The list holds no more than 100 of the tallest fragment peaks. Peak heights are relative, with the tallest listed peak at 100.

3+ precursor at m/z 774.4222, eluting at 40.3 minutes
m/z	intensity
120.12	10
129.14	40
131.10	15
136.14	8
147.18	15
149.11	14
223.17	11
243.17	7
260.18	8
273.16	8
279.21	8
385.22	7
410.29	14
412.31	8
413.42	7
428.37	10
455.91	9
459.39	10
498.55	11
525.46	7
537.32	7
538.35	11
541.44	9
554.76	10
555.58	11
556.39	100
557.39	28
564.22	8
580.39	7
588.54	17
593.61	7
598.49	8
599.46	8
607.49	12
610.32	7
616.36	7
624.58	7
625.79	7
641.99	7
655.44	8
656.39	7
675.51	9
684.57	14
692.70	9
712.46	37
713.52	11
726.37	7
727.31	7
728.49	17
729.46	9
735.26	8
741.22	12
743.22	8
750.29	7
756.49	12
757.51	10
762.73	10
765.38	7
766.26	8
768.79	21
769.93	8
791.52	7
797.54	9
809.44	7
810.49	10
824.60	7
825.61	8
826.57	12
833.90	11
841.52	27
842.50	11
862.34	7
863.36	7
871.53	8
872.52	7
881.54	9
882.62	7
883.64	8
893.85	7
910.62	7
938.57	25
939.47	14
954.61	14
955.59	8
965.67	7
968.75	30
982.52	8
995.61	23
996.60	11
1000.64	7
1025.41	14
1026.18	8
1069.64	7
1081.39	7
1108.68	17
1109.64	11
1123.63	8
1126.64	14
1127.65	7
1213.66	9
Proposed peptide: GSQIGREPIGLSGDLEGVPPSKK - 0.99
Calculated mass: 2320.2387 Da
Precursor error: +2.6 ppm
Explained intensity: 57%
Bonds covered: 15 of 22
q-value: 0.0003
Organism: Homo sapiens
Neutral mass: 2320.245 Da
Order not fixed by the main ion series: G1-Q3, G5-E7, P8-I9, P20-K22
Fragment matches:
mz,ion
129.14,y1-H2O
147.18,y1
273.16,b3
459.39,y4
498.55,b10++
538.35,y5-H2O
554.76,b11++ or y11-H2O++
556.39,y5
557.39,y5 iso1
598.49,b12++ or y12-H2O++
607.49,y12++
655.44,y6
675.51,b14-H2O++
684.57,b14++
692.70,y14++
712.46,y7
713.52,y7 iso1
728.49,b7
729.46,b7 iso1
741.22,b15++
768.79,prec-H2O+++
797.54,y16++
833.90,b17++
841.52,y8
842.50,y8 iso1
883.64,b18++
938.57,b9
939.47,b9 iso1
954.61,y9
955.59,y9 iso1
968.75,y19++
995.61,b10
996.60,b10 iso1
1025.41,y20++
1069.64,y10
1108.68,b11
1109.64,b11 iso1
1126.64,y11
1127.65,y11 iso1
1213.66,y12

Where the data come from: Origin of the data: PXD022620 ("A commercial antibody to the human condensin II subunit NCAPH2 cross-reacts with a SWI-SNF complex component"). The sample was taken from Homo sapiens. The sample: extract: on-bead tryptic digest of immunoprecipitate; method: Orbitrap Fusion. Digestion protease: trypsin. These are HCD spectra. The fragment scans are low resolution (about ±0.5 m/z).